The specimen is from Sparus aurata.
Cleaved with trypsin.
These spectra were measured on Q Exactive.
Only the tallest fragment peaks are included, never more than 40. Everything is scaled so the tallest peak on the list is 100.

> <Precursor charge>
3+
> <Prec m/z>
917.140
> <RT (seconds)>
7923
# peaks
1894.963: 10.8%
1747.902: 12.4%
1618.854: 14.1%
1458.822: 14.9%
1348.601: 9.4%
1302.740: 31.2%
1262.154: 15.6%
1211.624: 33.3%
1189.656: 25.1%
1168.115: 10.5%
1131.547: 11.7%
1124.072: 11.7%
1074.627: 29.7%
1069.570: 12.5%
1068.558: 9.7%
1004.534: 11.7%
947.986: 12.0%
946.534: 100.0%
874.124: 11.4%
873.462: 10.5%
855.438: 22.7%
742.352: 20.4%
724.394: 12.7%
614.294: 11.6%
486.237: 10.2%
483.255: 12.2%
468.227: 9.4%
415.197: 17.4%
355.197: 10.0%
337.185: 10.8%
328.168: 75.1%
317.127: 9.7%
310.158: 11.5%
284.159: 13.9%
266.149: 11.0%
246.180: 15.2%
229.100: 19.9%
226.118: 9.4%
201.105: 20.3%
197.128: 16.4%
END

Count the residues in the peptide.
24 residues in total.

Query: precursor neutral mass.
Result 2748.398 Da; calc: (m/z − 1.00728) × 3.

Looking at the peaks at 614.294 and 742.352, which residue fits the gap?
Between the peaks lies a gap of 128.058, matching glutamine (Q), for which the residue mass is 128.059.

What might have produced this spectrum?
MPVSAQQLFEC[Carbamidomethyl]GVLDKPTFNQLVK [0.98]

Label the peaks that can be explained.
ion	m/z
y8	946.534
b3	328.168
y21²⁺	1211.624
y11	1302.740
y9	1074.627
y10	1189.656
b8	855.438
b7	742.352
a2	201.105
b2	229.100
b4	415.197
internal PV	197.128
y2	246.180
y13	1458.822
y14	1618.854
internal PVS	284.159
y15	1747.902
internal PVSAQ	483.255
y16²⁺	947.986
y17²⁺	1004.534
y19-NH3²⁺	1124.072
b10	1131.547
b6	614.294
b3-H2O	310.158
internal PVS-H2O	266.149
y16	1894.963
y20²⁺	1168.115
y23³⁺	873.462
b5	486.237
internal PVSA	355.197
internal C[Carbamidomethyl]GV	317.127
y18²⁺	1068.558
b5-H2O	468.227
b12	1348.601